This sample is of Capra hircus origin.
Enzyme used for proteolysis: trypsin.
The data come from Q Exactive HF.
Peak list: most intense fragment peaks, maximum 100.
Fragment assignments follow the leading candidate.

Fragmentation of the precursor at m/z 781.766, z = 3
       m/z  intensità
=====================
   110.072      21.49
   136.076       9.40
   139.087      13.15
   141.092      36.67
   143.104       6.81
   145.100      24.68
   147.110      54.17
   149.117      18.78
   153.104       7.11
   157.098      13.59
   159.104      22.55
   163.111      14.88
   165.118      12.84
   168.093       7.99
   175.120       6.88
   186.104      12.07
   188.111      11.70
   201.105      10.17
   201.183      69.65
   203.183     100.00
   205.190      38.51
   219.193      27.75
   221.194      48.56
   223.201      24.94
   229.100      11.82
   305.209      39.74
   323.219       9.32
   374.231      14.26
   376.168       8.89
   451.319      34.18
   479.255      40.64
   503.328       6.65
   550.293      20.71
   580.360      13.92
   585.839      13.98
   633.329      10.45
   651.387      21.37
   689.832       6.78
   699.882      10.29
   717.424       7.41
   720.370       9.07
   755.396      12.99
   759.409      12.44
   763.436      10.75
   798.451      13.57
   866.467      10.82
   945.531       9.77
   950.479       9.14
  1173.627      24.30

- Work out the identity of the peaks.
  451.319: y1+ +K[iTRAQ8plex]; 580.360: y2+ +E; 651.387: y3+ +A; 798.451: y4+ +F; 945.531: y5+ +F; 1173.627: y7+ +PM; 479.255: b1+ +[iTRAQ8plex]-C[Propionamide]; 550.293: b2+ +A; 585.839: b5++ +TSK[iTRAQ8plex]; 699.882: b7++ +PM; 633.329: b3-H2O+; 720.370: b4-H2O+; 376.168: int(PMF); 305.209: intact tag

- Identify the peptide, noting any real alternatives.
  [iTRAQ8plex]-C[Propionamide]ATSK[iTRAQ8plex]PMFFAEK[iTRAQ8plex]
P(correct): 0.90
Alternative assignments: none close